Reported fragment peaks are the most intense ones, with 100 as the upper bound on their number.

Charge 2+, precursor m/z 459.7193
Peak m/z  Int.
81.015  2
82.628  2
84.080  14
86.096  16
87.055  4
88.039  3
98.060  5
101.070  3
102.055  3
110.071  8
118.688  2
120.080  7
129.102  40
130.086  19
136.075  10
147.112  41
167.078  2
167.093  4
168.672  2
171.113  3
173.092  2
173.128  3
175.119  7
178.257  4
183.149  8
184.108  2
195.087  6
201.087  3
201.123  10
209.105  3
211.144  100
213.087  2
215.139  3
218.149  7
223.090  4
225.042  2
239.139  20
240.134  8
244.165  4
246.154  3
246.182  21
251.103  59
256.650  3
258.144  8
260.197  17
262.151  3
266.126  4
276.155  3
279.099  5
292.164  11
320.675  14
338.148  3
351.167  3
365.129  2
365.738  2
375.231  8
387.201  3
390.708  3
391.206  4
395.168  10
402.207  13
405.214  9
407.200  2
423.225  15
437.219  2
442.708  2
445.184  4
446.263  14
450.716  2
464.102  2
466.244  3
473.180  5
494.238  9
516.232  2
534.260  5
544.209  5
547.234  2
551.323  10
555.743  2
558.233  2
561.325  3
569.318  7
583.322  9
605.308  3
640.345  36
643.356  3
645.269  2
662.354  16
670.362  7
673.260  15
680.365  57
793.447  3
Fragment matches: 147.112 is y1 | 246.182 is y2 | 375.231 is y3 | 446.263 is y4 | 583.322 is y5 | 292.164 is y5^2 | 640.345 is y6 | 320.675 is y6^2 | 402.207 is y7^2 | 279.099 is b2 | 473.180 is b4 | 544.209 is b5 | 673.260 is b6 | 129.102 is y1-18 | 130.086 is y1-17 | 88.039 is a1 | 251.103 is a2 | 445.184 is a4 | 645.269 is a6 | 450.716 is prec-18^2 | 266.126 is int. GHA | 338.148 is int. HAE | 395.168 is int. GHAE | 437.219 is int. HAEV | 84.080 is imm(K-17) | 102.055 is imm(E) | 110.071 is imm(H) | 136.075 is imm(Y)
Assignment: DYGHAEVK 99%
Molecular formula: C40H59N11O14; Error: -0.3 ppm; Share of listed intensity explained: 45%; Bonds covered: 7 of 7; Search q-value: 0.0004; Observed mass: 917.424 Da

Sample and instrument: Conditions of this sample: organism: Saccharomyces cerevisiae. Digestion of the proteins employed trypsin. MS2 fragmentation method: HCD.